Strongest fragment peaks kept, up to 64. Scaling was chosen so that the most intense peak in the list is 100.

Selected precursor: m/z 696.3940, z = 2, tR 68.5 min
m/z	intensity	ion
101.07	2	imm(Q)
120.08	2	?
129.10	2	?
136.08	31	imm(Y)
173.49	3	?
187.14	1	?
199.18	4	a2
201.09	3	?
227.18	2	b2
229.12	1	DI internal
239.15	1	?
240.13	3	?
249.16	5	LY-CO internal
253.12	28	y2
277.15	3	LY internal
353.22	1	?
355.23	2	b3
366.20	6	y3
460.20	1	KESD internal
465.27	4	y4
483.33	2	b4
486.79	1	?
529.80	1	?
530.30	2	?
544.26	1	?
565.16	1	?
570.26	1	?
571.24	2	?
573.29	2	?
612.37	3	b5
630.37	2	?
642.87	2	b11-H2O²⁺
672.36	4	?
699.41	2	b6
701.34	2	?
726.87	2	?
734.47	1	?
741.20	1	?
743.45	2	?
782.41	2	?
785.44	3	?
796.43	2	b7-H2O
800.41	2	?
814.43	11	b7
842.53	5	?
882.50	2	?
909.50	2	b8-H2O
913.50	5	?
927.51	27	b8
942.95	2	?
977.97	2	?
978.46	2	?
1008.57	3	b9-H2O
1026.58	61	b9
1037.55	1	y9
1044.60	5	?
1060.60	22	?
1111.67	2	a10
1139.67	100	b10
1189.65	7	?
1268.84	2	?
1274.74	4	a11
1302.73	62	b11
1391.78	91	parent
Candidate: ILQKESDIVLYA (99%)
Formula: C64H106N14O20 | Bonds covered: 10 of 11 | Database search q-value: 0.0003 | Stretches of unproven order: none

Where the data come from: Taxon: Homo sapiens. Conditions of this sample: run type: fraction series; strain: SK-N-MC expressing HLA-A*02:01; material: cells; health: Ewing sarcoma; treatment: untreated; extract: HLA class I peptides (bb7.2 immunoprecipitation); fraction: 3. Digestion: none; peptides measured without protease treatment. The mass spectrometer was Orbitrap Fusion.